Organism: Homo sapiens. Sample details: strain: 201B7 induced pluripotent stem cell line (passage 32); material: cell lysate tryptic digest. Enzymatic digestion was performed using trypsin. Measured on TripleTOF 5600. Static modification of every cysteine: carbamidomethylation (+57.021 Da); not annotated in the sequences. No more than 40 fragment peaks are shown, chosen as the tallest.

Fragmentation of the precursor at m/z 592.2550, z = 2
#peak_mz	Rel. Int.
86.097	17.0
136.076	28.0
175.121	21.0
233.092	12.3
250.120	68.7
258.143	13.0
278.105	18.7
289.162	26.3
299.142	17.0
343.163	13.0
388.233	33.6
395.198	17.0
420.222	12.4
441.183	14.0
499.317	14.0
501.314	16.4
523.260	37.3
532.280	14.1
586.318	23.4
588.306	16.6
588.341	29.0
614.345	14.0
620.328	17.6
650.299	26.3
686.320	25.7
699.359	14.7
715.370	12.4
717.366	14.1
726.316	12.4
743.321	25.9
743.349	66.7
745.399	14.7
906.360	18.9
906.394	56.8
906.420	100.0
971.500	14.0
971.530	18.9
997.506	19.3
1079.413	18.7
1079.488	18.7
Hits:
- NYYGYQGYR, probability 0.99
PTMs: none
Molecular formula: C55H70N14O16
Precursor mass error: -11.8 ppm
Intensity explained: 40%
Source protein: Heterogeneous nuclear ribonucleoprotein U-like protein 2 (HNRNPUL2, Q1KMD3)
Measured neutral mass: 1182.495 Da
Identified fragments: 175.12 [y1]; 395.20 [y3]; 523.26 [y4]; 686.32 [y5]; 743.35 [y6]; 906.42 [y7]; 441.18 [b3]; 726.32 [y6-NH3]; 250.12 [a2]; 136.08 [imm(Y)]